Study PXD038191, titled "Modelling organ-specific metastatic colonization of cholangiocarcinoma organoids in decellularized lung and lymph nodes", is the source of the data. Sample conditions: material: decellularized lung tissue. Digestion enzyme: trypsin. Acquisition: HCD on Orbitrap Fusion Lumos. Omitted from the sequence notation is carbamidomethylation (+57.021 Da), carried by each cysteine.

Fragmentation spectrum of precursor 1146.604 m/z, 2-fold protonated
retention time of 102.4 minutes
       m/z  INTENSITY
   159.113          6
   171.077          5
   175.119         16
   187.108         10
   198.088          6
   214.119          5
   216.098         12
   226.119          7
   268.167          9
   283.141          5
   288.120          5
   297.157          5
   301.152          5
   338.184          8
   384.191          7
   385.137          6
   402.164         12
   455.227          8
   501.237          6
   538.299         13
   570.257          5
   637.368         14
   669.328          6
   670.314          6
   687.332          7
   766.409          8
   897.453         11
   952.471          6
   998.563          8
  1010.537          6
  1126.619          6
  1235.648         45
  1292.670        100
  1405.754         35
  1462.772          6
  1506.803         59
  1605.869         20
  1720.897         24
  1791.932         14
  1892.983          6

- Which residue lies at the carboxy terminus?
  Arginine, written R.

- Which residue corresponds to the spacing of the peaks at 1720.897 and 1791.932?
  Gap: 71.035 | Match: alanine (A) | Residue mass: 71.037

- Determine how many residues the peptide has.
  21 residues long.

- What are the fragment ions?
  175.119 [y1]; 338.184 [y2]; 538.299 [y4]; 637.368 [y5]; 766.409 [y6]; 897.453 [y7]; 1010.537 [y8]; 1235.648 [y10]; 1292.670 [y11]; 1405.754 [y12]; 1506.803 [y13]; 1605.869 [y14]; 1720.897 [y15]; 1791.932 [y16]; 1892.983 [y17]; 187.108 [b2]; 687.332 [b7]; 268.167 [b3-H2O]; 669.328 [b7-H2O]; 159.113 [a2]; 198.088 [int(NT-H2O)]; 214.119 [int(VN)]; 216.098 [int(NT)]; 226.119 [int(PQ)]; 283.141 [int(GPQ)]; 288.120 [int(TAN(deam))]; 301.152 [int(SVN)]; 402.164 [int(NTAN(deam))]

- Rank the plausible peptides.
  VSVNTAN(deam)VTLGPQLMEVTVYR - near certain

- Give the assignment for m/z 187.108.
  m/z: 187.108 | Ion: b2 | Description: the first 2 residues (VS), charge 1+

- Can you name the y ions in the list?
  y1, y2, y4, y5, y6, y7, y8, y10, y11, y12, y13, y14, y15, y16 and y17.